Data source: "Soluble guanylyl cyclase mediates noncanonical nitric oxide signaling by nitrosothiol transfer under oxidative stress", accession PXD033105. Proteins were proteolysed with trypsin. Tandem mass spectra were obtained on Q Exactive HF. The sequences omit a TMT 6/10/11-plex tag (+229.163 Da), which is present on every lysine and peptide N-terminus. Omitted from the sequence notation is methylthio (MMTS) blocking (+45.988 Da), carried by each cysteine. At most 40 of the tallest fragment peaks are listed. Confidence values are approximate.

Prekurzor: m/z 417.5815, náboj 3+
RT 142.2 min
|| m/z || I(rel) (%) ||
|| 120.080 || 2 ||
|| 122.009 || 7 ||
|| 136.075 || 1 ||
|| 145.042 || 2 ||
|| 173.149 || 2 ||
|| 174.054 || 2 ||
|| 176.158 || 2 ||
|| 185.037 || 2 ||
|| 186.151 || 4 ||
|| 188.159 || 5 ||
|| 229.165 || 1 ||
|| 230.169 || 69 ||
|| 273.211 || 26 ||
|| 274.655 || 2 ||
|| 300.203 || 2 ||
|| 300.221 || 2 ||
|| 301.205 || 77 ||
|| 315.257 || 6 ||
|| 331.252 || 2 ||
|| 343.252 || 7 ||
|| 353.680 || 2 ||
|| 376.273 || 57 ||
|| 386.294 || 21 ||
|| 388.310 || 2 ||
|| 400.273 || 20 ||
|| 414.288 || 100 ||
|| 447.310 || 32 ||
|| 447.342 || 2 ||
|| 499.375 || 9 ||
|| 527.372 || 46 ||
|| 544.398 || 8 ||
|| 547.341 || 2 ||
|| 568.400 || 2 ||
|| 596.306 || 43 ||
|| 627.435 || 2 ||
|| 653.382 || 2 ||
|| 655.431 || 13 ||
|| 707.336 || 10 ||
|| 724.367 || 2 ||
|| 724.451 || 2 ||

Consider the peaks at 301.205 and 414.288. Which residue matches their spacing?
The residue mass of leucine or isoleucine (L/I) is 113.084, which matches the gap of 113.083.

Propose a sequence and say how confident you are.
ALIQCAK
ID confidence: very high
Other candidates: -

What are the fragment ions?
{"376.273": "y1", "447.310": "y2", "596.306": "y3", "724.367": "y4", "301.205": "b1", "414.288": "b2", "527.372": "b3", "655.431": "b4", "707.336": "y4-NH3", "273.211": "a1", "386.294": "a2", "499.375": "a3", "627.435": "a4", "230.169": "whole tag"}

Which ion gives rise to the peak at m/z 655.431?
It is b4 at m/z 655.431: the first 4 residues (ALIQ), charge 1+.